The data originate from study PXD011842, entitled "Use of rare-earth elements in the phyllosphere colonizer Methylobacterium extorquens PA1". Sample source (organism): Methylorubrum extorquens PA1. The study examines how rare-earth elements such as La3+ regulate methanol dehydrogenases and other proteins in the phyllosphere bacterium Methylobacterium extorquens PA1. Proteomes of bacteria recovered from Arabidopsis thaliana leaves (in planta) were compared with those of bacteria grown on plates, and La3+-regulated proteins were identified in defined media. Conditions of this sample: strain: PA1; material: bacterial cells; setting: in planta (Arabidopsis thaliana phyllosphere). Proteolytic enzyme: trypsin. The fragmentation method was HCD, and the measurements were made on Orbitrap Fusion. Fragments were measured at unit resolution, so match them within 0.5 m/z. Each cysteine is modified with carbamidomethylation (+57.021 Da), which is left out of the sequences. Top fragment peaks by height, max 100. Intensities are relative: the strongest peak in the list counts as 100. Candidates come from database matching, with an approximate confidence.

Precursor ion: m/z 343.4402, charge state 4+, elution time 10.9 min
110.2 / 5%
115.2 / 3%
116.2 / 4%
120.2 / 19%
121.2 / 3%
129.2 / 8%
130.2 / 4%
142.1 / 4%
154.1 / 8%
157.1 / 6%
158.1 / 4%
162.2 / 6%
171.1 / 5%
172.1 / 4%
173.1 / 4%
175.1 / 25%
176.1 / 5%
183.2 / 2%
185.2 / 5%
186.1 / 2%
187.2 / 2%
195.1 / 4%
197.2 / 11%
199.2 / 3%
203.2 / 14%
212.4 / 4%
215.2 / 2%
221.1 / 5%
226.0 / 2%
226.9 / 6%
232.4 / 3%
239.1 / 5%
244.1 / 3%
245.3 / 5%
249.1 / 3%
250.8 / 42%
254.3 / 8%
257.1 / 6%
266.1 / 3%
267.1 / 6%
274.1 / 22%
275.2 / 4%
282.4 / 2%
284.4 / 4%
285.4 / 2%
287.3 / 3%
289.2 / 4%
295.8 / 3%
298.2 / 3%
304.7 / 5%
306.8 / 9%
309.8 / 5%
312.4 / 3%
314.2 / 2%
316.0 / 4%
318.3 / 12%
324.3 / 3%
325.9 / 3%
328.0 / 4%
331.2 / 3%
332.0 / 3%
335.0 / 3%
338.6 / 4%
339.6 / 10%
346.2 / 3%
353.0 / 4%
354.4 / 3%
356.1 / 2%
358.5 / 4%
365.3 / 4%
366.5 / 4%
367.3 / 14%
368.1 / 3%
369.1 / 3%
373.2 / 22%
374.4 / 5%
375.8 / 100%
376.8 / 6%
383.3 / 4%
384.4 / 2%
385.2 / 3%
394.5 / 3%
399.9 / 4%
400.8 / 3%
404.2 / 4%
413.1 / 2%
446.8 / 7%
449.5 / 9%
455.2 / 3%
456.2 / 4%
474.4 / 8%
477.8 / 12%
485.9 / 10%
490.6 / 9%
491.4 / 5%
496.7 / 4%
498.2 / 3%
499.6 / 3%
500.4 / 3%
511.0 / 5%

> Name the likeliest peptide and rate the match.
RGHRQDFTVVR
How sure: confident
Could also be: nothing close

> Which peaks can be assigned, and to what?
375.8 = b6^2+, 250.8 = b6^3+, 175.1 = y1, 373.2 = y3, 274.1 = y2, 120.2 = imm F, 318.3 = b5^2+, 197.2 = b2-NH3, 449.5 = b7^2+, 474.4 = y4, 129.2 = a1, 374.4 = y3 13C

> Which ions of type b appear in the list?
b5, b6 and b7.

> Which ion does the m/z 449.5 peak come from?
For m/z 449.5, the assignment is b7^2+: the first 7 residues (RGHRQDF), charge 2+.

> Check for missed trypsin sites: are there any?
n = 2; after R1 and R4.